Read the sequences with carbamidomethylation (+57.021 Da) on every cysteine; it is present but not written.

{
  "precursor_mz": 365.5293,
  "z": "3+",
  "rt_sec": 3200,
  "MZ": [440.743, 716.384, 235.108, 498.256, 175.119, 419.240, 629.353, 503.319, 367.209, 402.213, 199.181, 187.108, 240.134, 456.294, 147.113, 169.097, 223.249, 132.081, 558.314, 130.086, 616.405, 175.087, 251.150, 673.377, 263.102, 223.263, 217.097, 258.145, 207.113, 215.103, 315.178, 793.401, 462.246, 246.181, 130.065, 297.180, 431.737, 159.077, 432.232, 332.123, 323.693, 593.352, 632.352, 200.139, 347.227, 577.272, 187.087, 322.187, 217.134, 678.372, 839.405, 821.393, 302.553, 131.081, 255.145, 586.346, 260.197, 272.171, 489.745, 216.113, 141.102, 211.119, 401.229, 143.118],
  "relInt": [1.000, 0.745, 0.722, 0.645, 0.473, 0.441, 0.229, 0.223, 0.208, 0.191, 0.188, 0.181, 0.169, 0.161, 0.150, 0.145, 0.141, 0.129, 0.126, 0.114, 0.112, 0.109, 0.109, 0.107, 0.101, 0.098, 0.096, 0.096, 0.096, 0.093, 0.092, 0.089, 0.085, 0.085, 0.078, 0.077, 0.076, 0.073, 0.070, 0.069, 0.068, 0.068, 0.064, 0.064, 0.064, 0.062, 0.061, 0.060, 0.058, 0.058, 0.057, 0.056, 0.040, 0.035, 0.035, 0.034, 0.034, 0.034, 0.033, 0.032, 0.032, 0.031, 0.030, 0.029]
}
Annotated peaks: 175.12 y1 +R; 322.19 y2 +F; 419.24 y3 +P; 323.69 y5^2 +AR; 367.21 y6^2 +S; 440.74 y7^2 +F; 498.26 y8^2 +D; 215.10 b2 +VD; 401.23 y3-H2O; 402.21 y3-NH3; 558.31 y4-NH3; 629.35 y5-NH3; 315.18 y5-NH3^2; 716.38 y6-NH3; 431.74 y7-H2O^2; 432.23 y7-NH3^2; 489.75 y8-NH3^2; 187.11 a2; 131.08 internal-SA-CO; 159.08 internal-SA; 207.11 internal-FS-CO; 217.10 internal-FS-H2O; 235.11 internal-FS; 263.10 internal-DF; 462.25 internal-FSAR
Proposed sequence: VDFSARPFR 99%
Error: -0.7 ppm
Backbone bonds with an ion: 7 of 8
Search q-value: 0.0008
Source protein: Thioredoxin reductase (KK1_001499, A0A151SKE3)
Position in protein: 95-103
Species: Cajanus cajan

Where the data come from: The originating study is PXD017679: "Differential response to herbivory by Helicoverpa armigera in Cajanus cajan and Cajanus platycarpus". The sample is from Cajanus cajan. Recorded for this sample: material: leaf. Proteolysis: trypsin. Instrument used: Q Exactive HF.